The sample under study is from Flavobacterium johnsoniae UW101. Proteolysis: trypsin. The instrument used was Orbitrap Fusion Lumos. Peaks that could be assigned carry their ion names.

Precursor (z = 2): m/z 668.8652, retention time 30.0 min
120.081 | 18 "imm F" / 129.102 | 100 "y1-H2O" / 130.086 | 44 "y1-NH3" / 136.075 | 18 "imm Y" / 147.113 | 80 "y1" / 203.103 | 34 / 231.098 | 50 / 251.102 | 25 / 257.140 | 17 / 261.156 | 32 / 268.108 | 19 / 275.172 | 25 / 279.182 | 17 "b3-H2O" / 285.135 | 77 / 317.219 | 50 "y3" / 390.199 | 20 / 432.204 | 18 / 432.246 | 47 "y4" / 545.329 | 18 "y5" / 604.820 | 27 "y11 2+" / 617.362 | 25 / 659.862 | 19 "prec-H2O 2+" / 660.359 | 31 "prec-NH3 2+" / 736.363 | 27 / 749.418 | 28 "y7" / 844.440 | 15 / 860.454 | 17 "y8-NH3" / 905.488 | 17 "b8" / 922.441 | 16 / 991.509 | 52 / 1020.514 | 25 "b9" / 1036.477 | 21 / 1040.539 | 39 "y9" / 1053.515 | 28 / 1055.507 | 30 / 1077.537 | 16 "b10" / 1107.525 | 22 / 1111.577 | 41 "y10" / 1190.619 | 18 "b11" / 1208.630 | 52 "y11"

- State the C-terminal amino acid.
  K (lysine).

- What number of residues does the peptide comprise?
  Residues: 12.

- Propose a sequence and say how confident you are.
  KPAYQGFLDGLK
Match confidence: near certain
Alternative assignments: none in contention